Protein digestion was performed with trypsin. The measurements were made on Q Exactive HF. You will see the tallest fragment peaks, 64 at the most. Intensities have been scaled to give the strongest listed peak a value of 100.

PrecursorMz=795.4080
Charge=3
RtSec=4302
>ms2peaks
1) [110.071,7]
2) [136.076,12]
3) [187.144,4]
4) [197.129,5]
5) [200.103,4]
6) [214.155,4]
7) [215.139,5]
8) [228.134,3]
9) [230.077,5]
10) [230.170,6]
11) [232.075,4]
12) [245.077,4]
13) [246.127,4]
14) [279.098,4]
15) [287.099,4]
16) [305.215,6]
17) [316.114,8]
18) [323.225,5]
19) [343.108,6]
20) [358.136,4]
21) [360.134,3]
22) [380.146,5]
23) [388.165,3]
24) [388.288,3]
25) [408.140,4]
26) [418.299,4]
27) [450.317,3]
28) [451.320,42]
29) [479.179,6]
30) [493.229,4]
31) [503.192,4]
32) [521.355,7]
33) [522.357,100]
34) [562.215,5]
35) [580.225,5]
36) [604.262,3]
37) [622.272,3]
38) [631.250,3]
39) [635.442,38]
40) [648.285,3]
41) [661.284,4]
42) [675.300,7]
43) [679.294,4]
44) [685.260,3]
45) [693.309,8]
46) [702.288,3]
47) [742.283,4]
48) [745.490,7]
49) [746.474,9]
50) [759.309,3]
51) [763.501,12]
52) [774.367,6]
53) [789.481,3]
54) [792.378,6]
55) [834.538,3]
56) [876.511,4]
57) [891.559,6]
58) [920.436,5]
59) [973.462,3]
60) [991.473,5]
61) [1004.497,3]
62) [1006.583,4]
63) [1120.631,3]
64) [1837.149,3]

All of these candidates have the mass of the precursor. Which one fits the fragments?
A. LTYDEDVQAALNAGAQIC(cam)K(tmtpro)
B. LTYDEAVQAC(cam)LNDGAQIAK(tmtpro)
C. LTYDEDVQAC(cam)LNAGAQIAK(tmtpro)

Choice B (LTYDEAVQAC(cam)LNDGAQIAK(tmtpro)).

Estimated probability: 99%
Identified fragments:
* 451.320 = y1
* 522.357 = y2
* 635.442 = y3
* 763.501 = y4
* 834.538 = y5
* 891.559 = y6
* 1006.583 = y7
* 1120.631 = y8
* 215.139 = b2
* 493.229 = b4
* 622.272 = b5
* 693.309 = b6
* 792.378 = b7
* 920.436 = b8
* 991.473 = b9
* 745.490 = y4-H2O
* 746.474 = y4-NH3
* 197.129 = b2-H2O
* 604.262 = b5-H2O
* 675.300 = b6-H2O
* 774.367 = b7-H2O
* 973.462 = b9-H2O
* 187.144 = a2
* 200.103 = internal-QA
* 228.134 = internal-VQ
* 230.077 = internal-ND
* 232.075 = internal-AC(cam)
* 245.077 = internal-DE
* 279.098 = internal-YD
* 287.099 = internal-NDG
* 316.114 = internal-DEA
* 358.136 = internal-NDGA
* 360.134 = internal-QAC(cam)
* 380.146 = internal-TYD
* 388.165 = internal-C(cam)LN
* 408.140 = internal-YDE
* 479.179 = internal-YDEA
* 503.192 = internal-C(cam)LND
* 136.076 = imm(Y)
* 305.215 = whole tag